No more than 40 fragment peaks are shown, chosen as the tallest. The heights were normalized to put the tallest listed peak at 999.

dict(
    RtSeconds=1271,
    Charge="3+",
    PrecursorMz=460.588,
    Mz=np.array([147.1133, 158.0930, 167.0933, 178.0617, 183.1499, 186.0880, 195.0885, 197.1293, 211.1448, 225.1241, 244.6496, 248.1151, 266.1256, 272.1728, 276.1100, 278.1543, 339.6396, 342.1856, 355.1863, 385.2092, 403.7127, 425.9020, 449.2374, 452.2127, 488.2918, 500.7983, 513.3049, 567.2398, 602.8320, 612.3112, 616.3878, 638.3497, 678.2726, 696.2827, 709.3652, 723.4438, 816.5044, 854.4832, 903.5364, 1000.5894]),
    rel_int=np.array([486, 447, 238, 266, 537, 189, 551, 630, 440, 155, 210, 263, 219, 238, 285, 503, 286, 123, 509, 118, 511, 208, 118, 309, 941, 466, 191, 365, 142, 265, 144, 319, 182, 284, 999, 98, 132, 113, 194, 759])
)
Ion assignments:
m/z 147.11: y1
m/z 278.15: y2
m/z 488.29: y4
m/z 244.65: y4^2
m/z 616.39: y5
m/z 816.50: y7
m/z 903.54: y8
m/z 1000.59: y9
m/z 500.80: y9^2
m/z 186.09: b2
m/z 158.09: a2
m/z 266.13: int(AGH)
m/z 342.19: int(PIM)
m/z 385.21: int(PSSL)
m/z 513.30: int(PSSLK)
Top hit: NAGHPSSLKPIMK
Reliability: near certain, 99%
Could also be: none in contention
Elemental formula: C60H102N18O17S
Share of listed intensity explained: 38%
Cleavages seen: 8 of 12
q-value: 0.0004
Neutral mass: 1378.742 Da
Order not shown by the fragments: N1-A2, G3-H4, S7-L8, P10-I11

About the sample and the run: Species: Danio rerio. Enzyme used for proteolysis: trypsin. Note that fragmentation was by HCD.